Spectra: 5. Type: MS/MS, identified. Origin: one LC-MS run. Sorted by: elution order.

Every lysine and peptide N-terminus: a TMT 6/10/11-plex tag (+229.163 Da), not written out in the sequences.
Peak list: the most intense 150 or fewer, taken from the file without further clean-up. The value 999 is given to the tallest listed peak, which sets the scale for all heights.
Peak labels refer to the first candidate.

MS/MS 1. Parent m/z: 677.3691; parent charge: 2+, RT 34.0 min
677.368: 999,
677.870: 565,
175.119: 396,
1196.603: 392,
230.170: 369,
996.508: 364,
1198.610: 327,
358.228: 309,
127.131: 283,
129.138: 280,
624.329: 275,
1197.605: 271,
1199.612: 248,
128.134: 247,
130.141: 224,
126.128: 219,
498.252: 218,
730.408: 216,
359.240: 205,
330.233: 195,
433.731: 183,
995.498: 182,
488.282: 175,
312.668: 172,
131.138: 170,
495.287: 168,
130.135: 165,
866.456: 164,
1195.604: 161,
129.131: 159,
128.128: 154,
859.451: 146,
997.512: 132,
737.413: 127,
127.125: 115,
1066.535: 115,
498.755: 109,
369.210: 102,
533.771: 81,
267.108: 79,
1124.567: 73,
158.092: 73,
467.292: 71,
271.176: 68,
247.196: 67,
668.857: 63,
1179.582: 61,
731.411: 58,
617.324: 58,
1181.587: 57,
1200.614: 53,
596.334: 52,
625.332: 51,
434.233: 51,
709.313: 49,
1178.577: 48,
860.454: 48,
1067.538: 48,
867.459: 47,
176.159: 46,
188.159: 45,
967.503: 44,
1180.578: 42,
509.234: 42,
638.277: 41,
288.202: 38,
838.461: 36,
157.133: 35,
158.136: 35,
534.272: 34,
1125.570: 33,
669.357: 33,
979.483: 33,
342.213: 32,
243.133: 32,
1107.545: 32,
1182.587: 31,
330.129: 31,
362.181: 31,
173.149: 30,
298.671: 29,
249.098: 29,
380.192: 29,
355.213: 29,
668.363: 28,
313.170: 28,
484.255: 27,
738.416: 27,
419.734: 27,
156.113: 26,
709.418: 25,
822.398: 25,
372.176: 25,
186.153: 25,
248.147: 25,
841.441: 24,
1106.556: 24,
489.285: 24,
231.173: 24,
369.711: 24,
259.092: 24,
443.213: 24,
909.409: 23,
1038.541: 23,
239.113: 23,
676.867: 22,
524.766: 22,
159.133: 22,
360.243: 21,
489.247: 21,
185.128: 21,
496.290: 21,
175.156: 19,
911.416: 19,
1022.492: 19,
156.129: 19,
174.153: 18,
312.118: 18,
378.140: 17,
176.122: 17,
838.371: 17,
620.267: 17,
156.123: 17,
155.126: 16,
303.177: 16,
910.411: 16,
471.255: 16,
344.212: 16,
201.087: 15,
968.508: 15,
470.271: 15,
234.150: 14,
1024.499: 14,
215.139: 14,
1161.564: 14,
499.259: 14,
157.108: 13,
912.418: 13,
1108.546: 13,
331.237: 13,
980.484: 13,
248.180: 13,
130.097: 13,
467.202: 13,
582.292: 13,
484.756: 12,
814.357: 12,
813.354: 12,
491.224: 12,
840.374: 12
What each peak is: y1 +R at 175.119; y2 +L at 288.202; y3 +A at 359.240; y4 +E at 488.282; y5 +E at 617.324; y6 +L at 730.408; y7 +E at 859.451; y8 +H at 996.508; b1 +Q at 358.228; b2 +H at 495.287; b3 +E at 624.329; b4 +L at 737.413; b4²⁺ at 369.210; b5 +E at 866.456; b5²⁺ at 433.731; b6 +E at 995.498; b6²⁺ at 498.252; b7 +A at 1066.535; b7²⁺ at 533.771; y1-H2O at 157.108; y1-NH3 at 158.092; y2-NH3 at 271.176; y3-NH3 at 342.213; y4-H2O at 470.271; y4-NH3 at 471.255; y7-H2O at 841.441; y8-NH3 at 979.483; b6-H2O²⁺ at 489.247; b7-H2O²⁺ at 524.766; a1 at 330.233; a2 at 467.292; a3 at 596.334; a4 at 709.418; a5 at 838.461; a6 at 967.503; a7 at 1038.541; precursor-H2O²⁺ at 668.363; precursor-NH3²⁺ at 668.857; precursor²⁺ at 677.368; internal AL-CO at 157.133; internal AL at 185.128; internal EA at 201.087; internal EL-CO at 215.139; internal HE-CO at 239.113; internal EL at 243.133; internal HE-H2O at 249.098; internal EE at 259.092; internal HE at 267.108; internal EEA-H2O at 312.118; internal EEA at 330.129; internal HEL-H2O at 362.181; internal ELE at 372.176; internal HEL at 380.192; internal LEEA at 443.213; internal HELE at 509.234; cleaved tag at 230.170; reporter at 126.128; reporter at 127.125; reporter at 127.131; reporter at 128.128; reporter at 128.134; reporter at 129.131; reporter at 129.138; reporter at 130.135; reporter at 130.141; reporter at 131.138; y1 M+1 at 176.122; cleaved tag M+1 at 231.173; a1 M+1 at 331.237; y3 M+1 at 360.243; b4²⁺ M+1 at 369.711; b5²⁺ M+1 at 434.233; y4 M+1 at 489.285; b2 M+1 at 496.290; b6²⁺ M+1 at 498.755; b6²⁺ M+2 at 499.259; b7²⁺ M+1 at 534.272; b3 M+1 at 625.332; precursor-NH3²⁺ M+1 at 669.357; precursor²⁺ M+1 at 677.870; y6 M+1 at 731.411; b4 M+1 at 738.416; y7 M+1 at 860.454; b5 M+1 at 867.459; a6 M+1 at 968.508; y8-NH3 M+1 at 980.484; y8 M+1 at 997.512; b7 M+1 at 1067.538
Peptide call: QHELEEALR 0.99
Residues whose order the peaks leave open: none

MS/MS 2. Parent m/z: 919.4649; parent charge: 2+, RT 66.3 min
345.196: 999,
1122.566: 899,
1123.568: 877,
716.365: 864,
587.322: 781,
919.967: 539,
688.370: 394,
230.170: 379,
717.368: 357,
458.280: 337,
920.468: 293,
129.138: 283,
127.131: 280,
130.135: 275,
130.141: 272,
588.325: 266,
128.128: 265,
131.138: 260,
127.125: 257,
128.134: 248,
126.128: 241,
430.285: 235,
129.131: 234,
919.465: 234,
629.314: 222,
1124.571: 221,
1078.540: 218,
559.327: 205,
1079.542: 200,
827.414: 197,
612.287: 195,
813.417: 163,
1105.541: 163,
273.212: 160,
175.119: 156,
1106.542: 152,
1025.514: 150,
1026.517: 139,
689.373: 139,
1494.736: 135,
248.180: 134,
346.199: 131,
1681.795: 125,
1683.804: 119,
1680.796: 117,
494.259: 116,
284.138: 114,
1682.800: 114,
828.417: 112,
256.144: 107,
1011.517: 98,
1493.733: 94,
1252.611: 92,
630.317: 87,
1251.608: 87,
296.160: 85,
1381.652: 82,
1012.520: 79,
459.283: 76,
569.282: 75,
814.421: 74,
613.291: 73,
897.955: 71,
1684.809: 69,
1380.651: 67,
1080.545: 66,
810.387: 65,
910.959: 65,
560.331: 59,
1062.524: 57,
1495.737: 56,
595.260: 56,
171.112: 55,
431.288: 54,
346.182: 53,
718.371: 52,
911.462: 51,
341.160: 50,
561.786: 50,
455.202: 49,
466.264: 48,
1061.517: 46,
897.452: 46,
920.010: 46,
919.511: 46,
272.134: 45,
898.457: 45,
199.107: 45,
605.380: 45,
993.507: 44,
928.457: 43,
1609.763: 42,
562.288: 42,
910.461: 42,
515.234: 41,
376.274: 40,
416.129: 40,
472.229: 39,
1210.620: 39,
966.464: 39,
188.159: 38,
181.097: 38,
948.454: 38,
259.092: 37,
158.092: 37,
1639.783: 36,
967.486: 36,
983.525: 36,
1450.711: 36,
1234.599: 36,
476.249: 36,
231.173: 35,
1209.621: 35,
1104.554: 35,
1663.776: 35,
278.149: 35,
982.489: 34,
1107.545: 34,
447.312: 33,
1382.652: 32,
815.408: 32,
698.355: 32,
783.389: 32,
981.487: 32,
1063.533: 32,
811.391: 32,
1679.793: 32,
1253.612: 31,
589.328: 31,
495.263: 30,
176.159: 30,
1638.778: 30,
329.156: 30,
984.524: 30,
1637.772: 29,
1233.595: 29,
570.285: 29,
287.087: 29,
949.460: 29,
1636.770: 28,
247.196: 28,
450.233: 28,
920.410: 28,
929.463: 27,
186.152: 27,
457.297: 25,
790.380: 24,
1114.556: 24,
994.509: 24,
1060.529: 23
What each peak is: y1 +R at 175.119; y3 +GN at 346.182; y5 +PW at 629.314; y7 +PT at 827.414; y8 +T at 928.457; y9 +P at 1025.514; y10 +P at 1122.566; y10²⁺ at 561.786; y11 +E at 1251.608; y12 +E at 1380.651; y13 +I at 1493.733; b1 +D at 345.196; b2 +I at 458.280; b3 +E at 587.322; b4 +E at 716.365; b5 +P at 813.417; b6 +P at 910.461; b7 +T at 1011.517; b9 +PT at 1209.621; y1-NH3 at 158.092; y2-NH3 at 272.134; y3-NH3 at 329.156; y4-NH3 at 515.234; y5-NH3 at 612.287; y7-NH3 at 810.387; y10-H2O at 1104.554; y10-NH3 at 1105.541; y11-H2O at 1233.595; b4-H2O at 698.355; b7-H2O at 993.507; a2 at 430.285; a3 at 559.327; a4 at 688.370; a7 at 983.525; precursor-NH3²⁺ at 910.959; precursor²⁺ at 919.465; internal PT-CO at 171.112; internal PT-H2O at 181.097; internal PT at 199.107; internal PW-CO at 256.144; internal EE at 259.092; internal PPT-H2O at 278.149; internal PW at 284.138; internal PPT at 296.160; internal PWG at 341.160; internal PWGN at 455.202; internal PPTPT at 494.259; cleaved tag at 230.170; reporter at 126.128; reporter at 127.125; reporter at 127.131; reporter at 128.128; reporter at 128.134; reporter at 129.131; reporter at 129.138; reporter at 130.135; reporter at 130.141; reporter at 131.138; cleaved tag M+1 at 231.173; b1 M+1 at 346.199; a2 M+1 at 431.288; b2 M+1 at 459.283; internal PPTPT M+1 at 495.263; a3 M+1 at 560.331; y10²⁺ M+1 at 562.288; b3 M+1 at 588.325; b3 M+2 at 589.328; y5-NH3 M+1 at 613.291; y5 M+1 at 630.317; a4 M+1 at 689.373; b4 M+1 at 717.368; b4 M+2 at 718.371; y7-NH3 M+1 at 811.391; b5 M+1 at 814.421; y7 M+1 at 828.417; precursor-NH3²⁺ M+1 at 911.462; y8 M+1 at 929.463; a7 M+1 at 984.524; b7-H2O M+1 at 994.509; b7 M+1 at 1012.520; y9 M+1 at 1026.517; y10-NH3 M+1 at 1106.542; y10-NH3 M+2 at 1107.545; y10 M+1 at 1123.568; y10 M+2 at 1124.571; b9 M+1 at 1210.620; y11-H2O M+1 at 1234.599; y11 M+1 at 1252.611; y11 M+2 at 1253.612; y12 M+1 at 1381.652; y12 M+2 at 1382.652; y13 M+1 at 1494.736; y13 M+2 at 1495.737
Peptide call: DIEEPPTPTPWGNR 0.99
Residues whose order the peaks leave open: P8-T9, P10-W11, G12-N13

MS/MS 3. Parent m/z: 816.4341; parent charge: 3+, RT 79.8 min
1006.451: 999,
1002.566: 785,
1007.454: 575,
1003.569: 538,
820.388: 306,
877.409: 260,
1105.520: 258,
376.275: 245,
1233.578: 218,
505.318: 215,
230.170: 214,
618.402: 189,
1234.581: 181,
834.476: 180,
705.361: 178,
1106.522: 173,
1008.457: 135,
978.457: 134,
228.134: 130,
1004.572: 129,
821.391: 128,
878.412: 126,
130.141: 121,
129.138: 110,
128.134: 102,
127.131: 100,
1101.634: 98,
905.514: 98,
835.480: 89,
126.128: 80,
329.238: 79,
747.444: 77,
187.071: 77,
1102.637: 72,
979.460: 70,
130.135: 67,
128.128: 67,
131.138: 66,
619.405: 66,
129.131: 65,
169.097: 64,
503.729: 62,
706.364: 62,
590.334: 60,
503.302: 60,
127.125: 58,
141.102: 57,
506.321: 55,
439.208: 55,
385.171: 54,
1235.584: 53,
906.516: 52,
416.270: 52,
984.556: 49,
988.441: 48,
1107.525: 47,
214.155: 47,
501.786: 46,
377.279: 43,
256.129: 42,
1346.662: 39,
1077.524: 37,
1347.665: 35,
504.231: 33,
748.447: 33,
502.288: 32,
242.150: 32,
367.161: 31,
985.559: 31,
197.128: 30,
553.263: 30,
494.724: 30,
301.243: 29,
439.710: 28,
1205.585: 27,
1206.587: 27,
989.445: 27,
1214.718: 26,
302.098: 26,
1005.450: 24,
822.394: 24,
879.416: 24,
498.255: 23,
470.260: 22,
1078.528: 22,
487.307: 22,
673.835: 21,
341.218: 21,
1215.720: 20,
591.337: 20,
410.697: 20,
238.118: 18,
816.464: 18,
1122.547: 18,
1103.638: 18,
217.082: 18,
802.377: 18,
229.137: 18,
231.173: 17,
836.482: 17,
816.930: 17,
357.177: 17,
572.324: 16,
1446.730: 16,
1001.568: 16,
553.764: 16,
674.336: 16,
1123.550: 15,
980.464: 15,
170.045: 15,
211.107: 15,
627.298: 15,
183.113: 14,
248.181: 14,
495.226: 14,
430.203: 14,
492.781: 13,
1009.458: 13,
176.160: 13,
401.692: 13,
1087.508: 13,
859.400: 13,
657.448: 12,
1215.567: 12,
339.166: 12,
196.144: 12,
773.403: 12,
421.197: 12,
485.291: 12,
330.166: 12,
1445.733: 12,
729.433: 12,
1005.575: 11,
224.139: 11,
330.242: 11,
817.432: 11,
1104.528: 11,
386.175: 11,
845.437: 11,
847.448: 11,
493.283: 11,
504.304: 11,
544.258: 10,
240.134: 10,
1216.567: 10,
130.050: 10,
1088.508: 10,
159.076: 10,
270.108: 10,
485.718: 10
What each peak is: y1 +K at 376.275; y2 +E at 505.318; y3 +L at 618.402; y4 +E at 747.444; y5 +S at 834.476; y6 +A at 905.514; y7 +P at 1002.566; y7²⁺ at 501.786; y8 +V at 1101.634; y9 +I at 1214.718; b1 +V at 329.238; b2 +S at 416.270; b3 +S at 503.302; b4 +S at 590.334; b5 +D at 705.361; b6 +D at 820.388; b7 +G at 877.409; b8 +E at 1006.451; b9 +V at 1105.520; b10 +Q at 1233.578; b11 +I at 1346.662; b12 +V at 1445.733; y2-H2O at 487.307; y4-H2O at 729.433; y7-H2O at 984.556; y7-H2O²⁺ at 492.781; b3-H2O at 485.291; b4-H2O at 572.324; b6-H2O at 802.377; b7-H2O at 859.400; b8-H2O at 988.441; b9-H2O at 1087.508; b10-H2O at 1215.567; a1 at 301.243; a8 at 978.457; a9 at 1077.524; a10 at 1205.585; internal PA-CO at 141.102; internal AS at 159.076; internal PA at 169.097; internal GE at 187.071; internal VP at 197.128; internal QI-CO at 214.155; internal SE at 217.082; internal VQ at 228.134; internal PAS-H2O at 238.118; internal QI at 242.150; internal PAS at 256.129; internal DGE at 302.098; internal SEL at 330.166; internal EVQ-H2O at 339.166; internal VQI at 341.218; internal EVQ at 357.177; internal PASE at 385.171; internal EVQI at 470.260; internal PASEL at 498.255; internal PASELE at 627.298; cleaved tag at 230.170; reporter at 126.128; reporter at 127.125; reporter at 127.131; reporter at 128.128; reporter at 128.134; reporter at 129.131; reporter at 129.138; reporter at 130.135; reporter at 130.141; reporter at 131.138; internal VQ M+1 at 229.137; cleaved tag M+1 at 231.173; b1 M+1 at 330.242; y1 M+1 at 377.279; internal PASE M+1 at 386.175; y7-H2O²⁺ M+1 at 493.283; y7²⁺ M+1 at 502.288; b3 M+1 at 504.304; y2 M+1 at 506.321; b4 M+1 at 591.337; y3 M+1 at 619.405; b5 M+1 at 706.364; y4 M+1 at 748.447; b6 M+1 at 821.391; b6 M+2 at 822.394; y5 M+1 at 835.480; y5 M+2 at 836.482; b7 M+1 at 878.412; b7 M+2 at 879.416; y6 M+1 at 906.516; a8 M+1 at 979.460; a8 M+2 at 980.464; y7-H2O M+1 at 985.559; b8-H2O M+1 at 989.445; y7 M+1 at 1003.569; y7 M+2 at 1004.572; y7 M+3 at 1005.575; b8 M+1 at 1007.454; b8 M+2 at 1008.457; b8 M+3 at 1009.458; a9 M+1 at 1078.528; b9-H2O M+1 at 1088.508; y8 M+1 at 1102.637; y8 M+2 at 1103.638; b9 M+1 at 1106.522; b9 M+2 at 1107.525; a10 M+1 at 1206.587; y9 M+1 at 1215.720; b10-H2O M+1 at 1216.567; b10 M+1 at 1234.581; b10 M+2 at 1235.584; b11 M+1 at 1347.665; b12 M+1 at 1446.730
Peptide call: VSSSDDGEVQIVPASELEK 0.99
Residues whose order the peaks leave open: none

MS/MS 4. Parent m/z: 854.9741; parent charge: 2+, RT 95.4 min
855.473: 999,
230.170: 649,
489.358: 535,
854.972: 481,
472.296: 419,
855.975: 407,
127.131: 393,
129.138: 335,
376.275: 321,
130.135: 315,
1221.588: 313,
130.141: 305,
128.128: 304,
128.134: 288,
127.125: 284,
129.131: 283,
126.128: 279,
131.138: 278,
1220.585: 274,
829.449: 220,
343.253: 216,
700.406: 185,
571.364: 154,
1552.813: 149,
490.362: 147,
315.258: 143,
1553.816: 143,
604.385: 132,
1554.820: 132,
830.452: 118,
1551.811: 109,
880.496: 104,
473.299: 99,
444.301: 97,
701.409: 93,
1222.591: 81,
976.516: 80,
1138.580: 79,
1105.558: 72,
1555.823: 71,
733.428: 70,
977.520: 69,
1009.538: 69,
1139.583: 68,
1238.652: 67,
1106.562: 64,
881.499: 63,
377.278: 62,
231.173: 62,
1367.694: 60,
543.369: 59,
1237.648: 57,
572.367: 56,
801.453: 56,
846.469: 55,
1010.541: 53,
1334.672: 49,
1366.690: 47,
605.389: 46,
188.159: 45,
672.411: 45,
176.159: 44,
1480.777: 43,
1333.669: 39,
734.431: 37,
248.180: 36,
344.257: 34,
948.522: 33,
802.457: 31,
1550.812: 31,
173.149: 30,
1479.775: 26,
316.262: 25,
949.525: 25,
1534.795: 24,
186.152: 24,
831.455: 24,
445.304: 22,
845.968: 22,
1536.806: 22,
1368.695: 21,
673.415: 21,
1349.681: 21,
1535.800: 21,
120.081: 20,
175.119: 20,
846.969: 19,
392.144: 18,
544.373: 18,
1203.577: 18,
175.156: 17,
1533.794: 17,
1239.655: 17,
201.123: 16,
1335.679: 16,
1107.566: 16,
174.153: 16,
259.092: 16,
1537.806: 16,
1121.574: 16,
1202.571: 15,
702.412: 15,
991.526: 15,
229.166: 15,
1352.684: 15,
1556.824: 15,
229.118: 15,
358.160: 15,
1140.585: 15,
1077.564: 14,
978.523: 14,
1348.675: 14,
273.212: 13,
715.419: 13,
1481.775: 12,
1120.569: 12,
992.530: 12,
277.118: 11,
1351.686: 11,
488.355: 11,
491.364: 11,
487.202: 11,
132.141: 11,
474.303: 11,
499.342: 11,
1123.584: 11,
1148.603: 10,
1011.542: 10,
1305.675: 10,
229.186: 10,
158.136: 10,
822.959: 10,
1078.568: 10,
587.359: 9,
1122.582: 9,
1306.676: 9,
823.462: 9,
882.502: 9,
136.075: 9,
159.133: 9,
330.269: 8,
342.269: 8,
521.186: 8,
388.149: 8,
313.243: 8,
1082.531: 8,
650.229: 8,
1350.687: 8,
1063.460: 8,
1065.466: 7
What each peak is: y1 +K at 376.275; y2 +I at 489.358; y3 +D at 604.385; y4 +E at 733.428; y5 +F at 880.496; y6 +E at 1009.538; y7 +E at 1138.580; y8 +V at 1237.648; y9 +E at 1366.690; b1 +L at 343.253; b2 +E at 472.296; b3 +V at 571.364; b4 +E at 700.406; b5 +E at 829.449; b6 +F at 976.516; b7 +E at 1105.558; b8 +D at 1220.585; b9 +I at 1333.669; y3-NH3 at 587.359; y4-H2O at 715.419; y6-H2O at 991.526; y7-H2O at 1120.569; y9-H2O at 1348.675; b8-H2O at 1202.571; a1 at 315.258; a2 at 444.301; a3 at 543.369; a4 at 672.411; a5 at 801.453; a6 at 948.522; a7 at 1077.564; a9 at 1305.675; precursor-H2O²⁺ at 845.968; precursor²⁺ at 854.972; internal EV-CO at 201.123; internal EV at 229.118; internal EE at 259.092; internal EF at 277.118; internal EVE at 358.160; internal FED at 392.144; internal EVEE at 487.202; internal EFED at 521.186; immonium F at 120.081; cleaved tag at 230.170; reporter at 126.128; reporter at 127.125; reporter at 127.131; reporter at 128.128; reporter at 128.134; reporter at 129.131; reporter at 129.138; reporter at 130.135; reporter at 130.141; reporter at 131.138; reporter M+1 at 132.141; cleaved tag M+1 at 231.173; a1 M+1 at 316.262; b1 M+1 at 344.257; y1 M+1 at 377.278; a2 M+1 at 445.304; b2 M+1 at 473.299; b2 M+2 at 474.303; y2 M+1 at 490.362; y2 M+2 at 491.364; a3 M+1 at 544.373; b3 M+1 at 572.367; y3 M+1 at 605.389; a4 M+1 at 673.415; b4 M+1 at 701.409; b4 M+2 at 702.412; y4 M+1 at 734.431; a5 M+1 at 802.457; b5 M+1 at 830.452; b5 M+2 at 831.455; y5 M+1 at 881.499; y5 M+2 at 882.502; a6 M+1 at 949.525; b6 M+1 at 977.520; b6 M+2 at 978.523; y6-H2O M+1 at 992.530; y6 M+1 at 1010.541; y6 M+2 at 1011.542; a7 M+1 at 1078.568; b7 M+1 at 1106.562; b7 M+2 at 1107.566; y7-H2O M+1 at 1121.574; y7-H2O M+2 at 1122.582; y7-H2O M+3 at 1123.584; y7 M+1 at 1139.583; y7 M+2 at 1140.585; b8-H2O M+1 at 1203.577; b8 M+1 at 1221.588; b8 M+2 at 1222.591; y8 M+1 at 1238.652; y8 M+2 at 1239.655; a9 M+1 at 1306.676; b9 M+1 at 1334.672; b9 M+2 at 1335.679; y9-H2O M+1 at 1349.681; y9-H2O M+2 at 1350.687; y9-H2O M+3 at 1351.686; y9 M+1 at 1367.694; y9 M+2 at 1368.695
Peptide call: LEVEEFEDIK 0.99
Residues whose order the peaks leave open: none

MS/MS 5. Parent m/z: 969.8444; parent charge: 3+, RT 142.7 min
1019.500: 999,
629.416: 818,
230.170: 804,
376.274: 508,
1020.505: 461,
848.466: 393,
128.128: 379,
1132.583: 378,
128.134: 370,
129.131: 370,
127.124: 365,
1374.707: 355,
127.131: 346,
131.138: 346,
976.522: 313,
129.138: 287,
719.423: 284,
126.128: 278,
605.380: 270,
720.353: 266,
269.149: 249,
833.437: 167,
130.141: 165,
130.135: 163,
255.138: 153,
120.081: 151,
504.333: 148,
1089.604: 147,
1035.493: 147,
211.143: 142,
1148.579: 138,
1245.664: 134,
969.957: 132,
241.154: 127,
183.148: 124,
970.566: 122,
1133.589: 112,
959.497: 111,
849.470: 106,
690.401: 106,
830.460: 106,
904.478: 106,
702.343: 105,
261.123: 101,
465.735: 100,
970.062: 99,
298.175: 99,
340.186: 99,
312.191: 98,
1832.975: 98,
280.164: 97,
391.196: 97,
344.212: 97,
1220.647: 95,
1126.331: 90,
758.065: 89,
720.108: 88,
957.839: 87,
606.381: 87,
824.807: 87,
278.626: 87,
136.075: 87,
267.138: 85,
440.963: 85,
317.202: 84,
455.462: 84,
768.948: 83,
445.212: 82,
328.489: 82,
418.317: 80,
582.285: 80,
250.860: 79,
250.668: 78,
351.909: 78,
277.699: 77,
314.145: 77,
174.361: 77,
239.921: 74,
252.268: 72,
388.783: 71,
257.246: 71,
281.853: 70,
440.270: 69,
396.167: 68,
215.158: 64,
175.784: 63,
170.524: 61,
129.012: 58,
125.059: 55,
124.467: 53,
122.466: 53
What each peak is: y1 +K at 376.274; y2 +Q at 504.333; y3 +T at 605.380; y4 +N at 719.423; y5 +E at 848.466; y6 +Q at 976.522; y7 +L at 1089.604; b1 +N at 344.212; b5 at 720.353; b6 +L at 833.437; b7 +A at 904.478; b8 +D at 1019.500; b9 +L at 1132.583; b10 +I at 1245.664; b11 +E at 1374.707; y5-H2O at 830.460; y6-NH3 at 959.497; b5-H2O at 702.343; internal PL-CO at 183.148; internal PL at 211.143; internal PLS-H2O at 280.164; internal PLS at 298.175; internal IEP at 340.186; internal PLSM(+15.99) at 445.212; cleaved tag at 230.170; reporter at 126.128; reporter at 127.124; reporter at 127.131; reporter at 128.128; reporter at 128.134; reporter at 129.131; reporter at 129.138; reporter at 130.135; reporter at 130.141; reporter at 131.138; y3 M+1 at 606.381; y5 M+1 at 849.470; b8 M+1 at 1020.505; b9 M+1 at 1133.589
Peptide call: NMTGSLADLIEPLSM(+15.99)LQENTQK 0.98
Residues whose order the peaks leave open: M2-S5, P12-M15

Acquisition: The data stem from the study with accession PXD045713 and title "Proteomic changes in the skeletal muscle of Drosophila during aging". The sample analysed here came from Drosophila melanogaster. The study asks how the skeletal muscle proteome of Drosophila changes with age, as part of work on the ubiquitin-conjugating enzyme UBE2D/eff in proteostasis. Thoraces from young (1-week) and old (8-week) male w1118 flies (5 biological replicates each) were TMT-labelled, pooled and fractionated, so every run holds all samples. Thoraces (50 per sample) homogenised in 8 M urea, LysC/trypsin digestion, TMT 10-plex labelling, pooled, basic pH reverse-phase fractionation, acidic pH C18 nanoLC-MS/MS on Orbitrap Fusion, data-dependent HCD. Recorded for this sample: run type: fraction series; strain: w1118; material: thorax (skeletal muscle), male; mixed conditions: age 1 week and 8 weeks; fraction: 3. The peptides result from digestion with trypsin. Instrument: Orbitrap Fusion (fragmentation by HCD).